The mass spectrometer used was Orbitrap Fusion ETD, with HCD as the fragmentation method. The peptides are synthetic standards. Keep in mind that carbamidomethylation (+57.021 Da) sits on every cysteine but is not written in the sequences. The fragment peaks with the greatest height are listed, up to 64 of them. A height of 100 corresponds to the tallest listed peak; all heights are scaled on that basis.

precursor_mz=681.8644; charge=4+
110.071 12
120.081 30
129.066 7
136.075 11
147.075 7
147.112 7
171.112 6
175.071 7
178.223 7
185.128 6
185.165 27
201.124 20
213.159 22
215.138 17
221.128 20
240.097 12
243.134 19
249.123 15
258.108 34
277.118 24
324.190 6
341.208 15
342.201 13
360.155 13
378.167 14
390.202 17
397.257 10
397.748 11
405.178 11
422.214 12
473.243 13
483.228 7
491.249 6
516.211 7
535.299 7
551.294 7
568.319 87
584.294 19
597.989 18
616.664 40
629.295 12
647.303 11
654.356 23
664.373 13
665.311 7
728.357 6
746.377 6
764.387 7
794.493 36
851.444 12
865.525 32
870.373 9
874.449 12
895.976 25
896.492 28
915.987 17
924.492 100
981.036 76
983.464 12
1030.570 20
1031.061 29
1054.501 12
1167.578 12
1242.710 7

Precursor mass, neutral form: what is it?
First m/z − 1.00728, then × 4: 2723.428 Da.

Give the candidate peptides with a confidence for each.
SSTFELVLGPDQHAYTLALLGNHLK (very high, 99%)

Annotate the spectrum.
mz,ion
147.112,y1
397.257,y3
568.319,y5
341.208,y6²⁺
794.493,y7
397.748,y7²⁺
865.525,y8
1242.710,y11
895.976,y16²⁺
924.492,y17²⁺
616.664,y17³⁺
981.036,y18²⁺
654.356,y18³⁺
1030.570,y19²⁺
175.071,b2
665.311,b6
764.387,b7
551.294,y5-NH3
664.373,y6-NH3
915.987,y17-NH3²⁺
258.108,b3-H2O
405.178,b4-H2O
647.303,b6-H2O
746.377,b7-H2O
147.075,a2
171.112,internal-LG
185.128,internal-LA
185.165,internal-LV-CO
213.159,internal-LV
215.138,internal-TL
221.128,internal-TF-CO
243.134,internal-EL
249.123,internal-TF
277.118,internal-FE
324.190,internal-ELV-H2O
342.201,internal-ELV
360.155,internal-TFE-H2O
378.167,internal-TFE
390.202,internal-FEL
422.214,internal-LGNH
491.249,internal-TFEL
110.071,immonium H
120.081,immonium F
136.075,immonium Y
896.492,y16²⁺ 13C
1031.061,y19²⁺ 13C